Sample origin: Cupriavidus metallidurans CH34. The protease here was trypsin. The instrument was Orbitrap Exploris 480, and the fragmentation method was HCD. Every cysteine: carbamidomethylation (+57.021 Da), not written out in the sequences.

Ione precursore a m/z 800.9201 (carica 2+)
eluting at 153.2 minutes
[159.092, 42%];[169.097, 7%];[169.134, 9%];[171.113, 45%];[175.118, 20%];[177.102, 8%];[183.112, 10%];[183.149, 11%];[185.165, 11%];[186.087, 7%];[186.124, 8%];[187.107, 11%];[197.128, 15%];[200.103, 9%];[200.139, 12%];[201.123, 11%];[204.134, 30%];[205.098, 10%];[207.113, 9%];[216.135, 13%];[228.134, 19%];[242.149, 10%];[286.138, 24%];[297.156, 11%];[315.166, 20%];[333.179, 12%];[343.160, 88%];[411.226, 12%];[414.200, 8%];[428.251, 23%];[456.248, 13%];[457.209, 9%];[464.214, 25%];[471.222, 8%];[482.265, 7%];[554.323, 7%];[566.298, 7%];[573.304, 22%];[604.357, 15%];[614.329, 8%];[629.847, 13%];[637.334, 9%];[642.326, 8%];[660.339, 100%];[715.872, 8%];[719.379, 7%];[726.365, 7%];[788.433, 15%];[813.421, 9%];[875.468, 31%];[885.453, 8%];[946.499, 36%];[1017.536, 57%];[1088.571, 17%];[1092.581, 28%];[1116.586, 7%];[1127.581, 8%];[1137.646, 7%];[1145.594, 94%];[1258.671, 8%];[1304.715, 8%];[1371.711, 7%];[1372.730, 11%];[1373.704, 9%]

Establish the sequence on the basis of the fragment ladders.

The precursor is at m/z 800.9201, its charge is 2+, and its neutral mass is 1599.826 Da.

Reading from the C-terminal end, the y series starts at water plus a proton (19.018):
y2 204.134: +185.116 = a gap that could be G + K
y3 333.179: +129.045 = E
y4 464.214: +131.035 = M
y6 660.339: +196.125 = a gap that could be P + V
y7 788.433: +128.094 = K
y8 875.468: +87.035 = S
y9 946.499: +71.031 = A
y10 1017.536: +71.037 = A
y11 1088.571: +71.035 = A
y12 1145.594: +57.023 = G
y13 1258.671: +113.077 = L/I
y14 1373.704: +115.033 = D
Remaining mass between the last y ion and MH+: 227.13 = a gap that could be A + R, or L/I + N, or Q + V

b series from the N-terminal end, starting value H+ (1.007):
b2 171.113: +170.106 = a gap that could be A + V, or G + L/I
b3 228.134: +57.021 = G
b4 343.160: +115.026 = D
b5 456.248: +113.088 = L/I
b? 726.365: +270.117 = an unread stretch

These steps get as far as {170.106}GDLGAAASK{196.125}ME{185.116}, leaving the gaps open. Mass does not tell L from I, so L stands for either.

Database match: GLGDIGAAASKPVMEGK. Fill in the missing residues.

Gap 170.106 -> GL (170.106)
Gap 196.125 -> PV (196.121)
Gap 185.116 -> GK (185.116)
Peptide mass: 1599.829 Da (calculated).

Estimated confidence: 0.99
Interpreted peaks:
  169.134 PV-CO internal
  171.113 b2
  186.124 y2-H2O
  187.107 y2-NH3
  197.128 PV internal
  200.103 GAA internal
  200.139 a3
  204.134 y2
  216.135 SK internal
  228.134 b3
  242.149 IGA internal
  286.138 LGD internal
  315.166 y3-H2O
  333.179 y3
  343.160 b4
  428.251 a5
  456.248 b5
  457.209 PVME internal
  464.214 y4
  566.298 b7-H2O
  573.304 y12++
  629.847 y13++
  637.334 b8-H2O
  642.326 y6-H2O
  660.339 y6
  715.872 y15++
  726.365 b9
  788.433 y7
  813.421 b10
  875.468 y8
  946.499 y9
  1017.536 y10
  1088.571 y11
  1127.581 y12-H2O
  1137.646 b13
  1145.594 y12
  1258.671 y13
  1373.704 y14